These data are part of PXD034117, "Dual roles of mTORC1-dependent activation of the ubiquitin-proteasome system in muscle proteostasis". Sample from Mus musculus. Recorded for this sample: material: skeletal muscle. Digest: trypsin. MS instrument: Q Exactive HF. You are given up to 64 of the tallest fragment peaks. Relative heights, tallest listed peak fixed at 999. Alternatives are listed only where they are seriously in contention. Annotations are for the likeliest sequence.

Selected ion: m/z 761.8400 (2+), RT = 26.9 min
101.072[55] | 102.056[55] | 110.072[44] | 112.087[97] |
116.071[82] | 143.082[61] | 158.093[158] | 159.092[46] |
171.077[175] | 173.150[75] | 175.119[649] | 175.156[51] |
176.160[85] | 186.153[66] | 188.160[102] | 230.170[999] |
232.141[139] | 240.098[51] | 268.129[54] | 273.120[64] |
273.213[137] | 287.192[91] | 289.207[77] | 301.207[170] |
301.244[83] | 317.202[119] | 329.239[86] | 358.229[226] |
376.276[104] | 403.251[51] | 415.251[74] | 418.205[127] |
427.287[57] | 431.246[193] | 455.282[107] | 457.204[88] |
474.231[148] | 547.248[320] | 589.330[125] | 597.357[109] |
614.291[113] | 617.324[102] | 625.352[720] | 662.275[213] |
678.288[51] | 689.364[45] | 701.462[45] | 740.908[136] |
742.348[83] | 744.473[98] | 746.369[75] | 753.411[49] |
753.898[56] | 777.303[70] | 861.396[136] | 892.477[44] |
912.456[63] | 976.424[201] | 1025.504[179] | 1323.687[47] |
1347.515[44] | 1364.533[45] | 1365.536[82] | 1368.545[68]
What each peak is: 175.119 (y1), 418.205 (y3), 547.248 (y4), 662.275 (y5), 777.303 (y6), 317.202 (b1), 431.246 (b2), 617.324 (b3), 746.369 (b4), 861.396 (b5), 976.424 (b6), 158.093 (y1-NH3), 273.120 (y2-NH3), 289.207 (a1), 403.251 (a2), 589.330 (a3), 101.072 (Imm-Q), 102.056 (Imm-E), 112.087 (Imm-R-NH3), 159.092 (Imm-W), 230.170 (intact tag)
Possible identities:
1. [TMT6plex]-SNWEDDEQDR - confident
Modifications: a TMT 6/10/11-plex tag on the N-terminus
Calculated mass: 1521.6535 Da
Precursor error: +7.9 ppm
Intensity explained: 47%
Backbone bonds with an ion: 8 of 9
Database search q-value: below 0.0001
Protein: DnaJ homolog subfamily B member 6 (Dnajb6, O54946)
Protein positions: 315-324
Species: Mus musculus
Precursor neutral mass: 1521.665 Da
Order not shown by the fragments: Q8-D9